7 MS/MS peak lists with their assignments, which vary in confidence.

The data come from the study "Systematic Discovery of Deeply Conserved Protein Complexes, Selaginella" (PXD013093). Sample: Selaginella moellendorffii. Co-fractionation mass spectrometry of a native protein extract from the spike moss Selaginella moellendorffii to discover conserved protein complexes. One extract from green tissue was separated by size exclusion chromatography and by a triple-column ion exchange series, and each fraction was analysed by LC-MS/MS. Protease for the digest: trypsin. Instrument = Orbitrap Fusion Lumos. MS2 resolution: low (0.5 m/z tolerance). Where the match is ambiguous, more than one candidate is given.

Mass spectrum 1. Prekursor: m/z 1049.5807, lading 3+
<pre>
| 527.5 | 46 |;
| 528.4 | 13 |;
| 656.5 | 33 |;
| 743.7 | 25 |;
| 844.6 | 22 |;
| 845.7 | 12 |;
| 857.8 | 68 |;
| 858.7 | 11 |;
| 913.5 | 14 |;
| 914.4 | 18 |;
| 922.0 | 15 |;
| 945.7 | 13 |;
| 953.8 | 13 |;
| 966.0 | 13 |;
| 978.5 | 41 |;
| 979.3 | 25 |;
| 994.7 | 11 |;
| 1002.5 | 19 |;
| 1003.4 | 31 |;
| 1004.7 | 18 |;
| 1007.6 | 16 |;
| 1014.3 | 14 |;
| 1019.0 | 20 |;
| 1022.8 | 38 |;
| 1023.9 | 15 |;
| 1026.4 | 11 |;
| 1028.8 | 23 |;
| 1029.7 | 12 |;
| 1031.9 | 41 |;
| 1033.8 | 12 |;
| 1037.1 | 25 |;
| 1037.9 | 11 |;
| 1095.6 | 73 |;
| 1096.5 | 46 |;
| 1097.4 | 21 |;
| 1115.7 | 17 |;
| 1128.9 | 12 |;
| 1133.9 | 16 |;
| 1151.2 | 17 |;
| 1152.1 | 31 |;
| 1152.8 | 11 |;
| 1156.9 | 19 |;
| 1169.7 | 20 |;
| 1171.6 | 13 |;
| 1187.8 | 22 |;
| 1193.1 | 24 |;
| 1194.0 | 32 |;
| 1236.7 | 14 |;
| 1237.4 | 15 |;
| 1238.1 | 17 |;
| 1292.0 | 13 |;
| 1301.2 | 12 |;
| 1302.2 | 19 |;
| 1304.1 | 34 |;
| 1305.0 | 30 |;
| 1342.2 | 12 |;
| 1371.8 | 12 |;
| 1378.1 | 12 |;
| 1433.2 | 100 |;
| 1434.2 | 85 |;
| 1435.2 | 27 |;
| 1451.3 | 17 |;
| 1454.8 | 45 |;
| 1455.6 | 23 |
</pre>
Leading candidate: QVILGPLGILEGLEPGGIVVDMTTSEPALAR selected as M+1, 0.90
Residues the ladder does not order: Q1-L10, G12-L13, P15-M22, P27-R31
Ions assigned: {"y5": 527.5, "y6": 656.5, "y7": 743.7, "y8": 844.6, "y9": 945.7, "y17^2+": 857.8, "y18^2+": 922.0, "b10": 1004.7, "b11": 1133.9, "b13": 1304.1, "b14": 1433.2, "b23^2+": 1152.1, "y13-H2O": 1371.8, "b20^2+ or y19^2+": 978.5, "y5 13C": 528.4, "y8 13C": 845.7, "b13 13C": 1305.0, "b14 13C": 1434.2}

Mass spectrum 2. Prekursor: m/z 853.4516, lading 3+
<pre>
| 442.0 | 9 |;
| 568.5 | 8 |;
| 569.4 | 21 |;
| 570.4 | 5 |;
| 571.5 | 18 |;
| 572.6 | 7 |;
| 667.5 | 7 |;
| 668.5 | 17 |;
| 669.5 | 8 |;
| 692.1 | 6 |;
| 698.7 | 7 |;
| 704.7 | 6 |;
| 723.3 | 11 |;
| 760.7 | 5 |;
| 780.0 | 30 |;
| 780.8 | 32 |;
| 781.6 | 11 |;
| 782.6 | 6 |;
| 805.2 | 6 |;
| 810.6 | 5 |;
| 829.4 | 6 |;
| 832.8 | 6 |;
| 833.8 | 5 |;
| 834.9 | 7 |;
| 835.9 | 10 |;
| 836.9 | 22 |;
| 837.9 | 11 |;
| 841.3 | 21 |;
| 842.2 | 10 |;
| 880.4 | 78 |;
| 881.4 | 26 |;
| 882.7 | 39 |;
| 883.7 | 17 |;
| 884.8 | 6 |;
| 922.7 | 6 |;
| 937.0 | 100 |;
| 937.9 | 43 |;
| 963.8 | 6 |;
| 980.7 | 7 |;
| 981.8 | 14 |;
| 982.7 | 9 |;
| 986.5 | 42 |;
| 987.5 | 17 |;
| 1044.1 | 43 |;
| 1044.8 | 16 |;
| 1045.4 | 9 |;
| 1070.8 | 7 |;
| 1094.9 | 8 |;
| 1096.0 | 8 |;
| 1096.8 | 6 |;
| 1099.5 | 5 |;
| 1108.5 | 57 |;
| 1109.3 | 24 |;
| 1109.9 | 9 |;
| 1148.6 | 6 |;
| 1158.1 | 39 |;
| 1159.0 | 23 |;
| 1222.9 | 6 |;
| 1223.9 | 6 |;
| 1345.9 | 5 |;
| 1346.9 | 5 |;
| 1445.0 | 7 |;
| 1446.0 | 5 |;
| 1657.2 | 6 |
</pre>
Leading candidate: QNVEDVLSIYSDVIVPVDGN(deam)RPK selected as M+1, 0.90
Residues the ladder does not order: N2-V3, Y10-K23
Ions assigned: {"y14^2+": 780.8, "y15^2+": 836.9, "y16^2+": 880.4, "y17^2+": 937.0, "y18^2+": 986.5, "y19^2+": 1044.1, "y20^2+": 1108.5, "y22^3+": 810.6, "b21-H2O^2+": 1148.6, "y21^2+ or b21^2+": 1158.1}

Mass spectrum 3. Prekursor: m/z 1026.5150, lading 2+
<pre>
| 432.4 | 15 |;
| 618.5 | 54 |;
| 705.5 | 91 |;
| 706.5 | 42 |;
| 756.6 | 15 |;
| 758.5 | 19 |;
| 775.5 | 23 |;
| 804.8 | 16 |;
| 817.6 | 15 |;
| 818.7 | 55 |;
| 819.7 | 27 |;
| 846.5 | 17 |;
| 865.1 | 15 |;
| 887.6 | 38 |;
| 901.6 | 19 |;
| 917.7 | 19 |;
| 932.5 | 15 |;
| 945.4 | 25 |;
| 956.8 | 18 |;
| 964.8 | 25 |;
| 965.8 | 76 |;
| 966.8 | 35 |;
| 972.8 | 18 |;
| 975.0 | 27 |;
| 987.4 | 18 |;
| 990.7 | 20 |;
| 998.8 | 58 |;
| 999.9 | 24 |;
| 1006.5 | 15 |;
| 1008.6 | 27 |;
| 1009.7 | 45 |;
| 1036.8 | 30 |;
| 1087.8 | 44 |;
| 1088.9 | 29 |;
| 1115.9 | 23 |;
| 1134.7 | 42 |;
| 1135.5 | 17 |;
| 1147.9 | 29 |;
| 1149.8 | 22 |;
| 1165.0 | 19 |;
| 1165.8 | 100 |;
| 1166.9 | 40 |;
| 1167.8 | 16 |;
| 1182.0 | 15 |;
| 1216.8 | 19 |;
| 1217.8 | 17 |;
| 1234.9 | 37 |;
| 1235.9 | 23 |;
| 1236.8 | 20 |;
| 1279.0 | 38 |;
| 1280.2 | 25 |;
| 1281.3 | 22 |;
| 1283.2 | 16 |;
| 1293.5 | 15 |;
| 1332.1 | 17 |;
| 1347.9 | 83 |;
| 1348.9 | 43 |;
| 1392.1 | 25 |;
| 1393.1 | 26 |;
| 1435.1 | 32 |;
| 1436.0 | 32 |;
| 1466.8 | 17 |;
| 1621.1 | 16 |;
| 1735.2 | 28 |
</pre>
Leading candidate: EISMAELLEAFLSGELN(deam)GK, 0.90
Precursor mass error: +1.1 ppm
Residues the ladder does not order: E1-E6, G14-E15, L16-K19
Ions assigned: {"y4": 432.4, "y6": 618.5, "y7": 705.5, "y8": 818.7, "y9": 965.8, "y10": 1036.8, "y11": 1165.8, "y12": 1279.0, "y13": 1392.1, "b8": 887.6, "b10": 1087.8, "b11": 1234.9, "b12": 1347.9, "b13": 1435.1, "b15": 1621.1, "y11-H2O": 1147.9, "b7-H2O": 756.6, "b11-H2O": 1216.8, "y7 13C": 706.5, "y8 13C": 819.7, "y9 13C": 966.8, "b10 13C": 1088.9, "y11 13C": 1166.9, "b11-H2O 13C": 1217.8, "b11 13C": 1235.9, "b12 13C": 1348.9, "y13 13C": 1393.1, "b13 13C": 1436.0}

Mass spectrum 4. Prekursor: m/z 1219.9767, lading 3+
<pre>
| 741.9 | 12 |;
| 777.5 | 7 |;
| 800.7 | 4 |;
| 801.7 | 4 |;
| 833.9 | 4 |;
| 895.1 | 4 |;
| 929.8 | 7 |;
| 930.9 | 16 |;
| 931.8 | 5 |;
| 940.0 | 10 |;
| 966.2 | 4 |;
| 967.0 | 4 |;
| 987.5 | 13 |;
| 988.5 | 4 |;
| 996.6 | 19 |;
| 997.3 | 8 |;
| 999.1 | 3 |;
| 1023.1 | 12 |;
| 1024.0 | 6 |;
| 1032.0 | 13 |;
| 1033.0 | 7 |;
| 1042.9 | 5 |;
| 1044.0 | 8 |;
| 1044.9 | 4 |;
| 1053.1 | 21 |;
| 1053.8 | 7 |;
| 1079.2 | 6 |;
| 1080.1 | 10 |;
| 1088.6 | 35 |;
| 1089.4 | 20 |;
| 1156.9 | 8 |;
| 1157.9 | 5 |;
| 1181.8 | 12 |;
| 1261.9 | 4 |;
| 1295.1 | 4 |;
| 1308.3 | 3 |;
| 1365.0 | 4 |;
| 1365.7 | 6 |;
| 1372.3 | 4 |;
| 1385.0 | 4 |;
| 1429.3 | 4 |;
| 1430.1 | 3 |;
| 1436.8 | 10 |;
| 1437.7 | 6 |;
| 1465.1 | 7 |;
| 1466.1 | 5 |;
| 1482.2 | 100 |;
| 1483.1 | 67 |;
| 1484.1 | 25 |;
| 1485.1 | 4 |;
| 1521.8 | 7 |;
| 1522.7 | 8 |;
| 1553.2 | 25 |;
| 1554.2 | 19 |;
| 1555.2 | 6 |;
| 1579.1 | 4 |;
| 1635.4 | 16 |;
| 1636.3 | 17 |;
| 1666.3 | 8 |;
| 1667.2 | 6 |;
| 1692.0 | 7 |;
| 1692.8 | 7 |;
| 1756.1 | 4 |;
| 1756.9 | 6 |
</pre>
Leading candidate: MALWLDAIEN(deam)HPTVQSAILAPDLNLENANIIQK selected as M+1, 0.75 / MALWLDAIENHPTVQ(deam)SAILAPDLNLENANIIQK selected as M+1, 0.10
Ions assigned (top candidate): {"y7": 800.7, "y8": 929.8, "y9": 1042.9, "y10": 1156.9, "y12": 1385.0, "y13": 1482.2, "y13^2+": 741.9, "y14": 1553.2, "y15": 1666.3, "y22^2+": 1181.8, "b9": 1044.0, "b18^2+": 996.6, "b20^2+": 1088.6, "b30^2+": 1635.4, "b9 13C": 1044.9, "y10 13C": 1157.9, "y13 13C": 1483.1, "y14 13C": 1554.2, "y15 13C": 1667.2}

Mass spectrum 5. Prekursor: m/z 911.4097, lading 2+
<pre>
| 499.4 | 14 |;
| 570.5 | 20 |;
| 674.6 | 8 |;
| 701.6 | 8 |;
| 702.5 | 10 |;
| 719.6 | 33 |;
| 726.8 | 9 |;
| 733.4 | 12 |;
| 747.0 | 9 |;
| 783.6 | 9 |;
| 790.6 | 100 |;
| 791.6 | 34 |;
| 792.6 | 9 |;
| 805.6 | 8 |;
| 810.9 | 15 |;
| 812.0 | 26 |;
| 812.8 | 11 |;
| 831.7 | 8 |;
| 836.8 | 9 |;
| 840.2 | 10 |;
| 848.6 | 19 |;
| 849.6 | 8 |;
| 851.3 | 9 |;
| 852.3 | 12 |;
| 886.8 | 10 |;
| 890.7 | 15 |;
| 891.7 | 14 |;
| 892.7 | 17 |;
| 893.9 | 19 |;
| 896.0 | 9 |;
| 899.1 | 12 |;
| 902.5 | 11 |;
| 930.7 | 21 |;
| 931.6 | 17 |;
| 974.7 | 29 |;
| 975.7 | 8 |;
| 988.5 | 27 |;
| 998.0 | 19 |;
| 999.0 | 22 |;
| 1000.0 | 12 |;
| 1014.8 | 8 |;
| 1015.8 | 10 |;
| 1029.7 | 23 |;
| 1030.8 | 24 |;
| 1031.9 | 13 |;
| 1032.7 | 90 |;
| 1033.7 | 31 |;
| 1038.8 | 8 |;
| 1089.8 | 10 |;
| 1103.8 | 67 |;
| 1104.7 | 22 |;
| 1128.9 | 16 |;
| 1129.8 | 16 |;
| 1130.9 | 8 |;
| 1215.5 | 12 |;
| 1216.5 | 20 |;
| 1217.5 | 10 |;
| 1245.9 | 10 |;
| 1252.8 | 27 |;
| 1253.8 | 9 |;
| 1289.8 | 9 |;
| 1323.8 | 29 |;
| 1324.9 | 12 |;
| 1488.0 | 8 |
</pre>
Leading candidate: GYNPTWEAIGYAGPDPN, 0.99
Precursor mass error: +2.3 ppm
Residues the ladder does not order: G1-N3, P4-T5, A8-I9, G13-N17
Ions assigned: {"y5": 499.4, "y6": 570.5, "y7": 733.4, "y8": 790.6, "y10": 974.7, "y11": 1103.8, "y12": 1289.8, "y14": 1488.0, "b6": 719.6, "b7": 848.6, "b9": 1032.7, "b10": 1089.8, "b11": 1252.8, "b12": 1323.8, "b6-H2O": 701.6, "b6-NH3": 702.5, "b7-NH3": 831.7, "b9-H2O": 1014.8, "y8 13C": 791.6, "b7 13C": 849.6, "y10 13C": 975.7, "b9 13C": 1033.7, "y11 13C": 1104.7, "b11 13C": 1253.8, "b12 13C": 1324.9}

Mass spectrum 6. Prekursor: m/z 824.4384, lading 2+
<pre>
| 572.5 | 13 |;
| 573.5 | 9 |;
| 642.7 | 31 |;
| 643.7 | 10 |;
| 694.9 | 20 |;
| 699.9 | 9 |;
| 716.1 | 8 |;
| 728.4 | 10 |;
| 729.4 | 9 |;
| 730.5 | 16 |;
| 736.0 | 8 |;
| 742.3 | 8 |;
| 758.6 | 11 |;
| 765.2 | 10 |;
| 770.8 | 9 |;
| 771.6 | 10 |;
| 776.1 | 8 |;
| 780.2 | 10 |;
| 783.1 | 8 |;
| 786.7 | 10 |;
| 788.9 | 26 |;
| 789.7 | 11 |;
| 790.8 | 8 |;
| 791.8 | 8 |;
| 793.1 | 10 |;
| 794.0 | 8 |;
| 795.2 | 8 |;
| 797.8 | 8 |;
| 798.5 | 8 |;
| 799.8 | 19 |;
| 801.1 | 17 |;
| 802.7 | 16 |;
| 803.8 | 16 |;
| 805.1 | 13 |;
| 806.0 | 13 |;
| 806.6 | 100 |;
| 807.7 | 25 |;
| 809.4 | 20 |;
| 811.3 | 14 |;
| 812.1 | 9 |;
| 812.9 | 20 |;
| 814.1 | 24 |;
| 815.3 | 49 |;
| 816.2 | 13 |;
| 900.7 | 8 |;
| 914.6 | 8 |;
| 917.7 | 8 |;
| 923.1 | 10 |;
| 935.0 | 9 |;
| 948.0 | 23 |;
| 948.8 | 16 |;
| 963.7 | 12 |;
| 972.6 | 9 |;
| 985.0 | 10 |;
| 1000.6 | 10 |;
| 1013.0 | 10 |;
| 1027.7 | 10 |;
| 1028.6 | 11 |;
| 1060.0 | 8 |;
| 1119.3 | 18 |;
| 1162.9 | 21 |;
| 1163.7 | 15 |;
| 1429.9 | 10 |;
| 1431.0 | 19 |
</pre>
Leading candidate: RFLPSEFGNNPAVAK selected as M+1, 0.40
Ions assigned: {"y9": 917.7, "b6": 730.5, "p-H2O^2+": 815.3}

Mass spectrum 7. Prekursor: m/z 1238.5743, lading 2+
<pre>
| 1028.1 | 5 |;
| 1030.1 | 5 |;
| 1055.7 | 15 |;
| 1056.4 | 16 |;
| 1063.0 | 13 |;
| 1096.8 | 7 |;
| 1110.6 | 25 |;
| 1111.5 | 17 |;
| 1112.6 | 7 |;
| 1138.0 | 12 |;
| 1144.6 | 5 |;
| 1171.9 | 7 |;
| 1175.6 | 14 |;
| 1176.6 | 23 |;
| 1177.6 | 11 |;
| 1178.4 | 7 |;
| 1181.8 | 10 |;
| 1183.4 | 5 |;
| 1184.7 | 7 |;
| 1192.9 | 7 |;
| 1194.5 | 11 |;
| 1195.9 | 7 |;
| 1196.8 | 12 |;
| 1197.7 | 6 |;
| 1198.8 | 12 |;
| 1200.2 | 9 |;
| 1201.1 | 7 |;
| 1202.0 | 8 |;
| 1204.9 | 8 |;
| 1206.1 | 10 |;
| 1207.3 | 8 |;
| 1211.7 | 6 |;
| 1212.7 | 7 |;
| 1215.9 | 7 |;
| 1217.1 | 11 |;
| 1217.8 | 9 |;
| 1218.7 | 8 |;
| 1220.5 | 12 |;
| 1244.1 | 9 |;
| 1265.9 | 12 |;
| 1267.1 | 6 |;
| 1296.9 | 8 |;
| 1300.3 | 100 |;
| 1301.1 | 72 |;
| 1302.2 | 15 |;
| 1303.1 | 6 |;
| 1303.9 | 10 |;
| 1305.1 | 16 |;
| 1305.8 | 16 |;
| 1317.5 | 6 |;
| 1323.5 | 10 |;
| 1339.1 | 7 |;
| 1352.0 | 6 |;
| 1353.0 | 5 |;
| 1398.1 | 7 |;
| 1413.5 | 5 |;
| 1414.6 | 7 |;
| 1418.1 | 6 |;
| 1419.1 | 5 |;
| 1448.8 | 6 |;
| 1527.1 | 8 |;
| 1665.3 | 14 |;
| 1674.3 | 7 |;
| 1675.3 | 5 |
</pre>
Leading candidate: SYDPTTHFETTVQDVLAMYTR selected as M+1, 0.65
Ions assigned: {"y18^2+": 1055.7, "y20^2+": 1194.5}